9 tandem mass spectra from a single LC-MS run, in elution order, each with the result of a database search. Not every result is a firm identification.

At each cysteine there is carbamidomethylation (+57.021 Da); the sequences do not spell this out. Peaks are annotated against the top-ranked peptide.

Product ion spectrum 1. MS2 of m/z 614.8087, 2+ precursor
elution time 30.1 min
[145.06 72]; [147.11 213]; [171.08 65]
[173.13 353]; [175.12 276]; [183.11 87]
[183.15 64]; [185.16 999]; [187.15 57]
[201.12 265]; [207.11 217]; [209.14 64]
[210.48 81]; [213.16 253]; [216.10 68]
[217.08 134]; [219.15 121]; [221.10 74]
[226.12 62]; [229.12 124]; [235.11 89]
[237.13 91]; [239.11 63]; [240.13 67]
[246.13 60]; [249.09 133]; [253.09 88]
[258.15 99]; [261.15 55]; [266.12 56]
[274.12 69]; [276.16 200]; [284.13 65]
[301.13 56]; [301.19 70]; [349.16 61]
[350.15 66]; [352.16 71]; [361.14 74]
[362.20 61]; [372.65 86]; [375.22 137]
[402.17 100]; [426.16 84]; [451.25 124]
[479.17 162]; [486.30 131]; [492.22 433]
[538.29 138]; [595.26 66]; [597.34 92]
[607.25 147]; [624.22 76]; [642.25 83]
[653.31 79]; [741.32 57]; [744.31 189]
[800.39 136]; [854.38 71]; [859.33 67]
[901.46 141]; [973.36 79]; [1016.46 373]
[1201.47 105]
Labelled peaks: -
Suggested sequence: unassigned

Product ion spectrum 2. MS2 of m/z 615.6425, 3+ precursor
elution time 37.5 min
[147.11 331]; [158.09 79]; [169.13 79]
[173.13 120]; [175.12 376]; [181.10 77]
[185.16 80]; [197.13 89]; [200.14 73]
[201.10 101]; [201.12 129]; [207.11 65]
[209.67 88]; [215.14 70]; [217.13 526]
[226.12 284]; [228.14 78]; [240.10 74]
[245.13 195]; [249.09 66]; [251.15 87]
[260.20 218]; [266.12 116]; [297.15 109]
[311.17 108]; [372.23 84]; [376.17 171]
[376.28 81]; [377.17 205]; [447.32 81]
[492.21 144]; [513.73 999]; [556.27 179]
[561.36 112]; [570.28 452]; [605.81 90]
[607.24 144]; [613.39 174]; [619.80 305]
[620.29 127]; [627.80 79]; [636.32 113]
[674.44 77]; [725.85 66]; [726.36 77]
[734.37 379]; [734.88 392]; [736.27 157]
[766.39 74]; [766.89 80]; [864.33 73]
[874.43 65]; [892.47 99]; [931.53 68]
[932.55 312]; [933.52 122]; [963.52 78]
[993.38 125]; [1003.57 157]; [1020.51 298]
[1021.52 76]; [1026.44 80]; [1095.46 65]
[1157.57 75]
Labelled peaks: -
Suggested sequence: not identified
Some peaks fit a peptide that may have been co-isolated: HQHGSHGGLDIVIIEQEDDSDR [z=4] - y(1) 175.12, b(2) 266.12, y(5) 607.24, y(6) 736.27, y(7) 864.33, y(8) 993.38, b(10) 1026.44

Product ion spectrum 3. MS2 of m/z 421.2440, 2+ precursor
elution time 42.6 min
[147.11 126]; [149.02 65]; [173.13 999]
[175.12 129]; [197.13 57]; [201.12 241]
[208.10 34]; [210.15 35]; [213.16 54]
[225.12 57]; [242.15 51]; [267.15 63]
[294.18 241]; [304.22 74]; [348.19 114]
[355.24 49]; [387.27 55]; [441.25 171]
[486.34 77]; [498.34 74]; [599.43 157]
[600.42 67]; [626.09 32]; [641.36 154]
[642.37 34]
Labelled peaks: y(1) 147.11, a(2) 173.13, b(2) 201.12, y(2) 294.18, int. TVF 348.19, y(3) 441.25, y(5) 641.36
Suggested sequence: SITVFFK (confidence 0.60)

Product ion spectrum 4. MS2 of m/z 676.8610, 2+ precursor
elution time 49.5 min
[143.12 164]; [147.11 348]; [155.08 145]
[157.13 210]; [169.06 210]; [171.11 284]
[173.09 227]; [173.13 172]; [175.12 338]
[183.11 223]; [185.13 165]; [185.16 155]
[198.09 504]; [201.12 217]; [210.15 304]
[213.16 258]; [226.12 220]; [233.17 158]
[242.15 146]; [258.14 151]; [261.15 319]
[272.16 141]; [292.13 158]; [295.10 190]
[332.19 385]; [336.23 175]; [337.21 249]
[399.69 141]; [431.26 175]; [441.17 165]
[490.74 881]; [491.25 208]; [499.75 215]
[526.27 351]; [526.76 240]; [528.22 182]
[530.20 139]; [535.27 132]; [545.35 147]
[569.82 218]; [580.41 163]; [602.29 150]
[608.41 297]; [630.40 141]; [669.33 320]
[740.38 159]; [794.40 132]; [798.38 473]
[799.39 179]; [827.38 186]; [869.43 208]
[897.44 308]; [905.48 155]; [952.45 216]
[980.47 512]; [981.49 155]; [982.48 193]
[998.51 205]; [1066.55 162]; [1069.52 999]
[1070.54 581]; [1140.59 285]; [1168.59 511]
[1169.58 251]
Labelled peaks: -
Suggested sequence: no reliable match

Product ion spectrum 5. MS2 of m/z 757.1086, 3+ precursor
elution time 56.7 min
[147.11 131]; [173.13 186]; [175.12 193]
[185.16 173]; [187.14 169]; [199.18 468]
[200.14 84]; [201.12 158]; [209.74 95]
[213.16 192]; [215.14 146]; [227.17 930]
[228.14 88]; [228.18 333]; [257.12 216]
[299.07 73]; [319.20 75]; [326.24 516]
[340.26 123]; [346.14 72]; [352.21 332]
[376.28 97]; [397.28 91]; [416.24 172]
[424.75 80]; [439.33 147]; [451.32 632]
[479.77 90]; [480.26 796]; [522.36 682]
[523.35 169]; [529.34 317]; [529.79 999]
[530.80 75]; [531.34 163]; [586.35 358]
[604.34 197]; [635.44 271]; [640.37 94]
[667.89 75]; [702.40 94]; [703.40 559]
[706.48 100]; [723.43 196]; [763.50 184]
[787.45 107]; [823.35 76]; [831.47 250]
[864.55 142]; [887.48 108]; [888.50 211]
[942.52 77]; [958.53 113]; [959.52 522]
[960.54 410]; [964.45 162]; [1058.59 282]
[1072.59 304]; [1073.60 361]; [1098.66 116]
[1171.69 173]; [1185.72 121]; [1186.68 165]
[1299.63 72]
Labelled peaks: -
Suggested sequence: none found

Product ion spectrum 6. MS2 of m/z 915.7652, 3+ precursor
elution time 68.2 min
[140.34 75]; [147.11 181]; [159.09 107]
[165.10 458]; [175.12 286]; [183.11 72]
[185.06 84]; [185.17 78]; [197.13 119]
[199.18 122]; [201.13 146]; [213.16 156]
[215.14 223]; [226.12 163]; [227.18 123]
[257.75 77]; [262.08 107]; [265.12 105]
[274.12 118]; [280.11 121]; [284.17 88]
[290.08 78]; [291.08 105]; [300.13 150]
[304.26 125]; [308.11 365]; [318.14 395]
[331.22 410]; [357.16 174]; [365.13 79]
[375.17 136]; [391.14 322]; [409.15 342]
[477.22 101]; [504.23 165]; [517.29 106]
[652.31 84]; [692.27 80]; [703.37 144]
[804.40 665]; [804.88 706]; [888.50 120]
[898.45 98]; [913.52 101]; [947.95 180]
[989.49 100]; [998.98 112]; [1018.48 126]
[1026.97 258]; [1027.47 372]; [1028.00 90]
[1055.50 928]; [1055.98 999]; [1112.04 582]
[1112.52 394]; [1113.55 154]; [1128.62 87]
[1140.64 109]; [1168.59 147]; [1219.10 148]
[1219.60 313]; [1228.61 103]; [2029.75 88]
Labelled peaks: -
Suggested sequence: no reliable match

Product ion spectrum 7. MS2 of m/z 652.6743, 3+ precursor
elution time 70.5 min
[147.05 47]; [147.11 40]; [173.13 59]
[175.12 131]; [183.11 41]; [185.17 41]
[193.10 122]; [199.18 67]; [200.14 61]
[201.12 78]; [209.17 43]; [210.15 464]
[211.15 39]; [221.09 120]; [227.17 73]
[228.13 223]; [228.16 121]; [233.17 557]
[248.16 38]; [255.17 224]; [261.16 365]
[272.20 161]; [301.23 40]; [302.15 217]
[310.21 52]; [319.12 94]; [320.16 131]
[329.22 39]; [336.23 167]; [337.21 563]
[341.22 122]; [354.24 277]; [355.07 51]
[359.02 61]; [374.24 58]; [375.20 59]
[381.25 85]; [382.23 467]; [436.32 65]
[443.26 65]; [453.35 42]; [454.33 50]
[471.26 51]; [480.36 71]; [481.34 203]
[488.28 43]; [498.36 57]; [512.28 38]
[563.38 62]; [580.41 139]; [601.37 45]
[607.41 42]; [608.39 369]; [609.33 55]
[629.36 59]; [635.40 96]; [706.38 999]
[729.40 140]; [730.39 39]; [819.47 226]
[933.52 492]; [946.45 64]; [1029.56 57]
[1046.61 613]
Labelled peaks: -
Suggested sequence: none found

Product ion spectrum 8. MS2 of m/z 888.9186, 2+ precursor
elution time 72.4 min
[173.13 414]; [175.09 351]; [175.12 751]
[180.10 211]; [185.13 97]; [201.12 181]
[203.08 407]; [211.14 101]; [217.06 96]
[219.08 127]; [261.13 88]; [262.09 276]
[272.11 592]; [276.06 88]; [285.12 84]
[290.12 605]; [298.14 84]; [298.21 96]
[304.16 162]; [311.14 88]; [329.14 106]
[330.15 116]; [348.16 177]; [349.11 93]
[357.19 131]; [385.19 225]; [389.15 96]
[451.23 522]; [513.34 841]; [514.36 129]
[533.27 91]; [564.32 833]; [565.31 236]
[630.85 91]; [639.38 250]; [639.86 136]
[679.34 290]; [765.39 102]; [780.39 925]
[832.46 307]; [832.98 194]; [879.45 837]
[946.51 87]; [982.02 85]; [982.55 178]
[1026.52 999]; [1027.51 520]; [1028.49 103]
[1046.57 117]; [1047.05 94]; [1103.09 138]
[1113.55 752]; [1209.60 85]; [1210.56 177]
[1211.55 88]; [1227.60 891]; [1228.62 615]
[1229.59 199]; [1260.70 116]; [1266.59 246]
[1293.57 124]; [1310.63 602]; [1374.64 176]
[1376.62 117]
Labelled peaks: int. SI-CO 173.13, a(2) 175.09, y(1) 175.12, int. SI 201.12, b(2) 203.08, int. MS 219.08, int. IM[Oxidation] 261.13, int. M[Oxidation]N 262.09, b(3)-H2O 272.11, b(3) 290.12, y(2) 304.16, int. SIM[Oxidation]-H2O 330.15, int. SIM[Oxidation] 348.16, int. M[Oxidation]NS 349.11, b(4)-H2O 385.19, y(3) 451.23, y(4) 564.32, y(5) 679.34, y(6) 780.39, y(7) 879.45, y(8) 1026.52, y(9) 1113.55, y(10)-NH3 1210.56, y(10) 1227.60, y(11)-CH4SO 1310.63, y(11) 1374.64
Suggested sequence: AMSIM[Oxidation]NSFVTDIFER (confidence 0.99)
PTMs: oxidation on M5
Precursor mass error: +0.2 ppm
Share of listed intensity explained: 64%
Residues whose order the peaks leave open: A1-M2

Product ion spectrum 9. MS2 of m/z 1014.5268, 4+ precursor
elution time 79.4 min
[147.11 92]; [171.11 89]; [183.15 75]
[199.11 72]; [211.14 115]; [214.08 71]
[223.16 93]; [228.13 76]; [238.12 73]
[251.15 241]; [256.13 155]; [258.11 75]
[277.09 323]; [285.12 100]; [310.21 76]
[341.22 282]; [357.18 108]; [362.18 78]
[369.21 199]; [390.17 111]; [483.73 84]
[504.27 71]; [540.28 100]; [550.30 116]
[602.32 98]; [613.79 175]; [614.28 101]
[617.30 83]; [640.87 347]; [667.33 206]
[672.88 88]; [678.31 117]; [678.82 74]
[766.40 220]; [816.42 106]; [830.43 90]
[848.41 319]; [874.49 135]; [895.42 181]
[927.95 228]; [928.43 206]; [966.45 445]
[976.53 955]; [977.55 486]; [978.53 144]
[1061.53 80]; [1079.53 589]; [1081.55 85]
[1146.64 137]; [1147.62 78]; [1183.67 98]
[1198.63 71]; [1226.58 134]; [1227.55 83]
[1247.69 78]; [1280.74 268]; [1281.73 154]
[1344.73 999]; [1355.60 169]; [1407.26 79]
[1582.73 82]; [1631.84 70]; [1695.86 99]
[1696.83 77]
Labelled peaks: -
Suggested sequence: no reliable match
Some peaks fit a peptide that may have been co-isolated: HLEGLSEEAIM[Oxidation]ELNLPTGIPIVYELDK [z=3] - y(1) 147.11, b(2) 251.15, y(4) 504.27, b(5) 550.30, y(5) 667.33, y(6) 766.40, b(8) 895.42, b(9) 966.45, y(8) 976.53, b(10) 1079.53, y(10) 1146.64, b(11) 1226.58, y(11) 1247.69, y(12) 1344.73, b(14) 1582.73

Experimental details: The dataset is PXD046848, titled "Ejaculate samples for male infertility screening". Sample: Homo sapiens. The study compares the proteome of whole ejaculate with the proteomes of seminal plasma and spermatozoa separated from the same ejaculate. The aim is to judge whether ejaculate can serve as a simple specimen for protein markers of male fertility. Semen came from three healthy normozoospermic fertile donors; each fraction was measured by label-free shotgun proteomics with technical replicate injections. Ejaculate split; centrifugation separated seminal plasma and PBS-washed spermatozoa. SDS lysis, 1D-gel concentration, in-gel trypsin digestion. Nano-LC (Ultimate 3000) on a Q Exactive HF Orbitrap, label-free shotgun. Recorded for this sample: material: spermatozoa; clinical group: healthy normozoospermic fertile. Digested with trypsin. Acquisition instrument: Q Exactive HF.